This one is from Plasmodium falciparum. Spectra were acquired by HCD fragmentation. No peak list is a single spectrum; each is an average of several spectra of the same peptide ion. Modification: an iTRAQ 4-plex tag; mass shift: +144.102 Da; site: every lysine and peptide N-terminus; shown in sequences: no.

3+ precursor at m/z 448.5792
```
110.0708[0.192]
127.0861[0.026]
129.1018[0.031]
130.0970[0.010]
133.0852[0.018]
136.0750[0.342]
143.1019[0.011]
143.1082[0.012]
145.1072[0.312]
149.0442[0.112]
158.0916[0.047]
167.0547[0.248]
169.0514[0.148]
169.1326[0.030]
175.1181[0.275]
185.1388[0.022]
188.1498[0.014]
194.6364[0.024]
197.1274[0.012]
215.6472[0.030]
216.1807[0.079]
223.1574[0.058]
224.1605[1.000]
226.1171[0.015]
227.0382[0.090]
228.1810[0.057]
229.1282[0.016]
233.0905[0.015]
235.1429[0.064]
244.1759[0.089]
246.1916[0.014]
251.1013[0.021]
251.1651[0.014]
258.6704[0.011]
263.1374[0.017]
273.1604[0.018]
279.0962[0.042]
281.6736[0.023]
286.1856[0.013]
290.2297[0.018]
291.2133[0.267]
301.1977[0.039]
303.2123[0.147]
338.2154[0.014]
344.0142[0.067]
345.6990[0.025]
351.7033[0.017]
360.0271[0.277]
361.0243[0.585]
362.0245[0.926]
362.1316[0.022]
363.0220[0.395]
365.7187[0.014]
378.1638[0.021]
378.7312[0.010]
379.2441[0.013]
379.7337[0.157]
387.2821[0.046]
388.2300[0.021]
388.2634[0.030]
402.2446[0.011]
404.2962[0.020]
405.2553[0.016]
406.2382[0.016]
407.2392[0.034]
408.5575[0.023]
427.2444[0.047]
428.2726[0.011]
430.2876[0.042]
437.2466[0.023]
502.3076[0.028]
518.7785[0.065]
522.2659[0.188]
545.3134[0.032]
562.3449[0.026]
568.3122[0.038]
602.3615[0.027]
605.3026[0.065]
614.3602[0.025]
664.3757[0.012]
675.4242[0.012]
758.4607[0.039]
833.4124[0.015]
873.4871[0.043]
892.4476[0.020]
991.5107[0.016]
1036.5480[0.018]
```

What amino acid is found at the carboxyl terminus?
Arginine [R].

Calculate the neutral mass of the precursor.
1342.716 Da, from (m/z − 1.00728) × 3.

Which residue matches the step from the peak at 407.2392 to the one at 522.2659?
They sit 115.0267 apart, and that matches aspartate (D) (residue mass 115.0269).

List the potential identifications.
VYDM(ox)IDKR
Assignment confidence: firm

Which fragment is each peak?
136.0750  Imm-Y
145.1072  tag ion
158.0916  y1-NH3
175.1181  y1
215.6472  y2-NH3++
216.1807  a1
224.1605  y2++
244.1759  b1
273.1604  y3-NH3++
281.6736  y3++
338.2154  y4++
379.2441  a2
407.2392  b2
427.2444  precursor-CH4SO+++
430.2876  y2-NH3
522.2659  b3
545.3134  y3-NH3
562.3449  y3
605.3026  b4-CH4SO
675.4242  y4
758.4607  y5-CH4SO
833.4124  b6-CH4SO
873.4871  y6-CH4SO
1036.5480  y7-CH4SO